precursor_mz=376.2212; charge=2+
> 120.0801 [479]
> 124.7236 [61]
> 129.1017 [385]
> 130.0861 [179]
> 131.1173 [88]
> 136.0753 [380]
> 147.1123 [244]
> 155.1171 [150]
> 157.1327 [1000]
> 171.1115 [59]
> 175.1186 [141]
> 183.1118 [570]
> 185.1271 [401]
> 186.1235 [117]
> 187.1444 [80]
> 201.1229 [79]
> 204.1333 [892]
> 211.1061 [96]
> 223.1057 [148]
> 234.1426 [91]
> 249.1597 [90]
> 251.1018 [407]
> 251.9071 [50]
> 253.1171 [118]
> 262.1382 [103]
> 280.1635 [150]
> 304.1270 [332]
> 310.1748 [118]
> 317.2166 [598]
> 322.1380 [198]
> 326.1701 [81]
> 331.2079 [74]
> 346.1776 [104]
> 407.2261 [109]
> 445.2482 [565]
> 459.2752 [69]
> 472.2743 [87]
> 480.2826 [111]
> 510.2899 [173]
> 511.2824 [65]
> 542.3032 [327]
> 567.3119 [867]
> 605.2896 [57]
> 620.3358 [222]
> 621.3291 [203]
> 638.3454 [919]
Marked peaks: 147.1123 y_1+ +K; 204.1333 y_2+ +G; 317.2166 y_3+ +I; 480.2826 y_4+ +Y; 567.3119 y_5+ +S; 638.3454 y_6+ +A; 185.1271 b_2+ +LA; 129.1017 y_1-H2O+; 130.0861 y_1-NH3+; 186.1235 y_2-H2O+; 620.3358 y_6-H2O+; 157.1327 a_2+; 171.1115 internal IG; 223.1057 internal SY-CO; 251.1018 internal SY; 304.1270 internal ASY-H2O; 322.1380 internal ASY; 136.0753 imm. Y
Sequences that fit:
  LASYIGK - 99%
Elemental formula: C35H58N8O10
Calculated monoisotopic mass: 750.4276 Da
Explained intensity: 63%
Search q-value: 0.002
Species: Caenorhabditis elegans
Neutral mass: 750.428 Da
Residues whose order the peaks leave open: none

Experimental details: The sample derives from Caenorhabditis elegans. The sample: material: embryos; treatment: heat stress (26 °C); extract: GFP-Trap immunoprecipitation. Digestion: trypsin. These are HCD spectra acquired on Orbitrap Exploris 480.